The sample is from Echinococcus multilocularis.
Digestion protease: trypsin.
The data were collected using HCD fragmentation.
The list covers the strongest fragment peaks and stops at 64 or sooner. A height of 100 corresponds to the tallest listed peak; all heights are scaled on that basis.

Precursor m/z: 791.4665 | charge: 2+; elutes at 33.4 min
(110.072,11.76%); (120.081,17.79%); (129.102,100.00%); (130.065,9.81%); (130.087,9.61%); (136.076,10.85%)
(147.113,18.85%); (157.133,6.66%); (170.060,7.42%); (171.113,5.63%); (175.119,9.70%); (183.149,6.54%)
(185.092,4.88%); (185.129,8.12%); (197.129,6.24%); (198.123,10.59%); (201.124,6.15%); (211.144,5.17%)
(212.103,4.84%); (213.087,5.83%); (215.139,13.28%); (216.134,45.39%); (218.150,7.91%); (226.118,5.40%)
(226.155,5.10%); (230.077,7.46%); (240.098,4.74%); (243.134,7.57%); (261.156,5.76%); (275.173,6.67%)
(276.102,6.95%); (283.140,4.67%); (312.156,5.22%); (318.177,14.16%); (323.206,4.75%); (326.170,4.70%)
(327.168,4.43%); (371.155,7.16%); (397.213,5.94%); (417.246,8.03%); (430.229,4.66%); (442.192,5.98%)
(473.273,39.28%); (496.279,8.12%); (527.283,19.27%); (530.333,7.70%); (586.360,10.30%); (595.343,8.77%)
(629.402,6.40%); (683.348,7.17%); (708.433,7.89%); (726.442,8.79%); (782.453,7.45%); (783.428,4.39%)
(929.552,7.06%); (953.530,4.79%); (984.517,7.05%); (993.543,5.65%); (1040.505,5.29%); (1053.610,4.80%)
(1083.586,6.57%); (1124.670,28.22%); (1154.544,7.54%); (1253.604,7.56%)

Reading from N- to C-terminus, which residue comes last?
K, lysine.

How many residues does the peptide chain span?
15 residues in total.

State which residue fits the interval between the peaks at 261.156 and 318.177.
A residue mass of 57.021, that of glycine (G), matches the observed gap of 57.021.

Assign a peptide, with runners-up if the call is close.
ELSKPDLAVVLVGNK [99%]

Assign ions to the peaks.
y1-H2O: 129.10
y1-NH3: 130.09
y1: 147.11
a2: 215.14
b2: 243.13
y2: 261.16
b3-H2O: 312.16
y3: 318.18
int PDL: 326.17
y4: 417.25
int PDLAV: 496.28
y5: 530.33
int PDLAVV: 595.34
y6: 629.40
prec-H2O(2+): 782.45
b7: 783.43
b9: 953.53
y11: 1124.67
Apparently also in the isolation window: LAM(ox)QEFM(ox)ILPTGAK, charge 2, m/z 791.41; its peaks: b2 185.13, y2 218.15, y3 275.17, y5 473.27, y6 586.36, y9 993.54